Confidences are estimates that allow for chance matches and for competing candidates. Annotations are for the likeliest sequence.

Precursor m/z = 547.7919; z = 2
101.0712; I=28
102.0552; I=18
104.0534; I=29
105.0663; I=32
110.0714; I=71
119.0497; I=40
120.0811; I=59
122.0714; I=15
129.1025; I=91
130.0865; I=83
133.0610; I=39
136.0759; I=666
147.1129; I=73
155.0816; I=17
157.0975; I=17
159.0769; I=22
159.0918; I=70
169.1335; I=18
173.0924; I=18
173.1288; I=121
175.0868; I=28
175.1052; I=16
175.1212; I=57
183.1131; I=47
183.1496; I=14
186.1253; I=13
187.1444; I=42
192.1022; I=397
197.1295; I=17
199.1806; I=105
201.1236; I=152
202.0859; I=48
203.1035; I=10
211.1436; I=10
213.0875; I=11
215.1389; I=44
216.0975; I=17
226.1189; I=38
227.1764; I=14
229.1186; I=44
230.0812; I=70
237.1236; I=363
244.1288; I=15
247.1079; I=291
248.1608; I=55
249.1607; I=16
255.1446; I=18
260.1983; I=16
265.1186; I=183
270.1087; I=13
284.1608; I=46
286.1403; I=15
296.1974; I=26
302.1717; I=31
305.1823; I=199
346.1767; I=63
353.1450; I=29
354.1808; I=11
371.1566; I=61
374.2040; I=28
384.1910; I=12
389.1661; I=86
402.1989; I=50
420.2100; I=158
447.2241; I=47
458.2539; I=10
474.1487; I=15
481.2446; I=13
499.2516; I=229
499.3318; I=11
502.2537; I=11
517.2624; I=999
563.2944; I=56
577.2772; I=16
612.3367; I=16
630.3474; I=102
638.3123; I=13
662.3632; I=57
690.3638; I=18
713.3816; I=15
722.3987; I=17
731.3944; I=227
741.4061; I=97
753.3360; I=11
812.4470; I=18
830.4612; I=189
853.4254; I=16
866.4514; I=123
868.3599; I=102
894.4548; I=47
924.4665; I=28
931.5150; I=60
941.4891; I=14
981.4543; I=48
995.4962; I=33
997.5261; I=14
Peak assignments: 147.11 -> y_1; 248.16 -> y_2; 305.18 -> y_3; 420.21 -> y_4; 517.26 -> y_5; 630.35 -> y_6; 731.39 -> y_7; 830.46 -> y_8; 931.52 -> y_9; 265.12 -> b_2; 129.10 -> y_1-H2O; 130.09 -> y_1-NH3; 402.20 -> y_4-H2O; 499.25 -> y_5-H2O; 612.34 -> y_6-H2O; 713.38 -> y_7-H2O; 812.45 -> y_8-H2O; 247.11 -> b_2-H2O; 346.18 -> b_3-H2O; 447.22 -> b_4-H2O; 237.12 -> a_2; 159.08 -> int GT; 173.13 -> int TV-CO; 183.11 -> int TV-H2O; 183.15 -> int LP-CO; 187.14 -> int TL-CO; 197.13 -> int TL-H2O; 201.12 -> int TV; 211.14 -> int LP; 213.09 -> int PN[Deamidated]; 215.14 -> int TL; 270.11 -> int PN[Deamidated]G; 284.16 -> int TVT-H2O; 302.17 -> int TVT; 371.16 -> int PN[Deamidated]GT; 136.08 -> imm Y
Suggested sequence: YTVTLPN[Deamidated]GTK (confidence 99%)
Mods: deamidation on N7
Chemical formula: C49H79N11O17
Calculated mass: 1093.5655 Da
Share of listed intensity explained: 67%
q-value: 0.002
Order not fixed by the main ion series: none

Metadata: enzyme=trypsin. Acquired on Q Exactive.